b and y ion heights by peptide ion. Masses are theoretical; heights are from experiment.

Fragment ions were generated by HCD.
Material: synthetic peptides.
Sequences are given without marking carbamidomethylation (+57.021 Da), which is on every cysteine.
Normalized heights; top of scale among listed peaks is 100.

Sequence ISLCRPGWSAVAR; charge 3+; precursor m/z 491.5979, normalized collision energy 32
175.1190 9 y1
201.1234 7 b2
345.2245 2 y3
416.2616 2 y4
500.2778 3 y9²⁺
503.2936 3 y5
580.2931 20 y10²⁺
636.8351 42 y11²⁺
680.3511 100 y12²⁺
689.3729 1 y6
843.4471 10 y8

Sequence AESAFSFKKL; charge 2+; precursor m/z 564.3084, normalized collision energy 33
132.1019 8 y1
201.0870 100 b2
260.1969 37 y2
288.1190 31 b3
311.6998 1 y5²⁺
359.1561 7 b4
385.2340 15 y6²⁺
388.2918 29 y3
420.7525 6 y7²⁺
464.2686 25 y8²⁺
506.2245 2 b5
528.7899 8 y9²⁺
535.3602 16 y4
593.2566 1 b6
622.3923 39 y5
769.4607 43 y6
840.4978 20 y7
927.5298 63 y8
996.5149 2 b9
1056.5724 4 y9

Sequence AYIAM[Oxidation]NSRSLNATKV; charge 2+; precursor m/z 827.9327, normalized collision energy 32
235.1077 100 b2
246.1812 68 y2
347.2289 27 y3
348.1918 42 b3
418.2660 12 y4
419.2289 14 b4
532.3090 9 y5
566.2643 4 b5
619.3033 16 b11²⁺
654.3405 13 y12²⁺
654.8219 18 b12²⁺
705.3457 5 b13²⁺
710.8824 14 y13²⁺
769.3932 5 b14²⁺
792.4141 4 y14²⁺
923.4404 7 b8
975.5582 7 y9
1010.4724 7 b9
1089.6011 15 y10
1123.5564 15 b10
1236.6365 8 y11
1237.5994 21 b11
1307.6736 18 y12
1308.6365 30 b12
1409.6842 33 b13
1420.7577 5 y13

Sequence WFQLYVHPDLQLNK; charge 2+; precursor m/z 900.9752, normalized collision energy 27
147.1128 7 y1
261.1557 26 y2
334.1550 22 b2
374.2398 19 y3
462.2136 52 b3
502.2984 7 y4
575.2977 22 b4
613.8300 4 y10²⁺
615.3824 15 y5
670.3721 11 y11²⁺
730.4094 7 y6
734.4014 41 y12²⁺
738.3610 19 b5
807.9355 26 y13²⁺
827.4622 100 y7
837.4294 22 b6
964.5211 78 y8
974.4883 37 b7
1063.5895 44 y9
1186.5680 11 b9
1226.6528 52 y10
1299.6521 7 b10
1339.7368 30 y11
1427.7107 11 b11
1467.7954 15 y12
1540.7947 15 b12
1654.8376 7 b13

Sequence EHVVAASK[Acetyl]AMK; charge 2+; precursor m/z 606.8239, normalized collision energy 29
147.1128 6 y1
267.1088 96 b2
278.1533 7 y2
349.1904 6 y3
366.1772 69 b3
465.2456 11 b4
519.2960 5 y4
536.2827 7 b5
542.3026 22 y10²⁺
606.3279 18 y5
607.3198 23 b6
677.3651 28 y6
694.3519 1 b7
748.4022 65 y7
847.4706 100 y8
864.4574 2 b8
935.4945 4 b9
946.5390 74 y9
1066.5350 2 b10

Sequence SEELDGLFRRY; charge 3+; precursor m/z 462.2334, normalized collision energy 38
182.0812 3 y1
217.0819 23 b2
338.1823 5 y2
346.1245 2 b3
377.7216 2 y5²⁺
406.2323 100 y6²⁺
463.7458 19 y7²⁺
520.2878 28 y8²⁺
584.8091 47 y9²⁺
649.3304 8 y10²⁺
811.4573 1 y6

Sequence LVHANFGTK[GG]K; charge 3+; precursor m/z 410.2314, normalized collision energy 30
147.1128 43 y1
213.1598 15 b2
268.1530 17 b5²⁺
350.2187 54 b3
389.2507 28 y2
421.2558 26 b4
490.2984 100 y3
508.7672 31 y8²⁺
535.2987 71 b5
547.3198 52 y4
682.3671 7 b6
694.3882 23 y5
739.3886 7 b7
808.4312 15 y6
879.4683 15 y7

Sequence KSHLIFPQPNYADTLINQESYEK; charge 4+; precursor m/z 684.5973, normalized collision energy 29
147.1128 25 y1
276.1554 9 y2
412.2449 8 b7²⁺
449.2010 8 y7²⁺
466.2773 6 b4
476.2742 19 b8²⁺
526.2507 32 y4
579.3613 28 b5
581.8220 13 b10²⁺
612.8090 8 y10²⁺
655.2933 30 y5
663.3537 28 b11²⁺
698.8723 15 b12²⁺
726.4297 26 b6
756.3857 32 b13²⁺
783.3519 26 y6
787.3727 8 y13²⁺
806.9095 64 b14²⁺
863.4516 38 b15²⁺
892.9205 8 y15²⁺
897.3948 100 y7
919.9936 9 b16²⁺
951.5411 15 b8
1010.4789 45 y8
1123.5630 6 y9
1162.6367 6 b10

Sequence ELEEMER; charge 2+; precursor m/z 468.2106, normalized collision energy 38
175.1190 78 y1
243.1339 8 b2
304.1616 38 y2
372.1765 2 b3
435.2020 73 y3
564.2446 76 y4
693.2872 100 y5
806.3713 8 y6

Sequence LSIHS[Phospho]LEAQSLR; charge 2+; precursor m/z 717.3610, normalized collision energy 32
175.1190 19 y1
201.1234 11 b2
288.2030 4 y2
375.2350 15 y3
451.2664 20 b4
503.2936 10 y4
560.7610 100 y9²⁺
574.3307 32 y5
617.3030 24 y10²⁺
630.3052 2 b11²⁺
660.8190 21 y11²⁺
703.3734 40 y6
731.3488 2 b6
816.4574 36 y7
860.3914 5 b7
931.4285 4 b8
983.4557 38 y8
1120.5146 4 y9

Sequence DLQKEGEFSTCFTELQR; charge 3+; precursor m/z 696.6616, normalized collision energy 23
175.1190 23 y1
229.1183 21 b2
303.1775 26 y2
323.6796 7 y5²⁺
357.1768 14 b3
397.2138 14 y6²⁺
400.6929 5 b7²⁺
416.2616 28 y3
474.2271 14 b8²⁺
477.2291 40 y7²⁺
485.2718 5 b4
517.7431 16 b9²⁺
527.7529 35 y8²⁺
545.3042 44 y4
568.2669 7 b10²⁺
571.2690 12 y9²⁺
614.3144 7 b5
644.8032 12 y10²⁺
646.3519 100 y5
648.2823 12 b11²⁺
671.3359 5 b6
721.8165 5 b12²⁺
772.3403 12 b13²⁺
793.4203 91 y6
800.3785 30 b7
802.3565 2 y13²⁺
836.8616 7 b14²⁺
866.4040 14 y14²⁺
893.4036 7 b15²⁺
930.4332 26 y15²⁺
947.4469 28 b8
953.4509 56 y7
1034.4789 19 b9
1054.4987 16 y8
1135.5266 12 b10
1141.5306 7 y9
1295.5573 5 b11

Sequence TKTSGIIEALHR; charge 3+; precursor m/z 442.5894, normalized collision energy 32
156.5926 5 y2²⁺
175.1190 27 y1
213.1346 2 y3²⁺
230.1499 18 b2
248.6532 5 y4²⁺
312.1779 26 y2
331.1976 20 b3
369.7165 10 y6²⁺
425.2619 28 y3
426.2585 6 y7²⁺
454.7693 5 y8²⁺
475.2511 10 b5
496.2990 67 y4
498.2853 5 y9²⁺
548.8091 6 y10²⁺
588.3351 39 b6
625.3416 100 y5
701.4192 8 b7
738.4257 55 y6
830.4618 3 b8
851.5098 3 y7
901.4989 2 b9
908.5312 13 y8
995.5632 4 y9

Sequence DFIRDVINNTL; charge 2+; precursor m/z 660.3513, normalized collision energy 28
132.1019 6 y1
233.1496 33 y2
263.1026 15 b2
347.1925 7 y3
373.6952 3 b6²⁺
376.1867 3 b3
430.2372 5 b7²⁺
461.2354 8 y4
487.2587 10 b8²⁺
532.2878 8 b4
544.2802 25 b9²⁺
574.3195 3 y5
594.8040 68 b10²⁺
647.3148 9 b5
746.3832 48 b6
859.4672 100 b7
944.5160 4 y8
973.5101 60 b8
1057.6000 3 y9
1087.5531 51 b9
1188.6007 6 b10

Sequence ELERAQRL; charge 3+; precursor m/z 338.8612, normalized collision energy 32
132.1019 4 y1
288.2030 11 y2
322.2036 45 y5²⁺
386.7249 100 y6²⁺
416.2616 11 y3
443.2669 14 y7²⁺
487.2987 31 y4